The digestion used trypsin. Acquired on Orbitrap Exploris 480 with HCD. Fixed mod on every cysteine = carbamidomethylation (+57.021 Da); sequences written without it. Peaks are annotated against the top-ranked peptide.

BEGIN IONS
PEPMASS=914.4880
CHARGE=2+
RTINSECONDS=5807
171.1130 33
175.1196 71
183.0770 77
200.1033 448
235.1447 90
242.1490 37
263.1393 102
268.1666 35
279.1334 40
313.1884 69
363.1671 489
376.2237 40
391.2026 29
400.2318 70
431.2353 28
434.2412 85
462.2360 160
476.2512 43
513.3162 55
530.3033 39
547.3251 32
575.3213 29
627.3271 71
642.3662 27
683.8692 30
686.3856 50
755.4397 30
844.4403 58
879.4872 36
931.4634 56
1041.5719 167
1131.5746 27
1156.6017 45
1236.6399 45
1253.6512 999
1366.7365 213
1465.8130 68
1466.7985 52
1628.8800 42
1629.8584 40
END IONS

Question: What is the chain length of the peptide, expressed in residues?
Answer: The peptide has 17 residues.

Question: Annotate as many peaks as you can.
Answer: 175.1196 is y1 +R; 400.2318 is y4 +GPA; 513.3162 is y5 +I; 755.4397 is y7 +LE; 1041.5719 is y10 +GTQ; 1156.6017 is y11 +D; 1253.6512 is y12 +P; 627.3271 is y12++; 1366.7365 is y13 +L; 683.8692 is y13++; 1465.8130 is y14 +V; 1628.8800 is y15 +Y; 200.1033 is b2 +AQ; 363.1671 is b3 +Y; 462.2360 is b4 +V; 575.3213 is b5 +L; 183.0770 is b2-NH3; 434.2412 is a4; 547.3251 is a5; 171.1130 is internal-IG; 235.1447 is internal-YV-CO; 242.1490 is internal-QL; 263.1393 is internal-YV; 268.1666 is internal-IGP; 376.2237 is internal-YVL

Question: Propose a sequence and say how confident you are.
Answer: AQYVLPDGTQLEIGPAR
Match probability: 0.99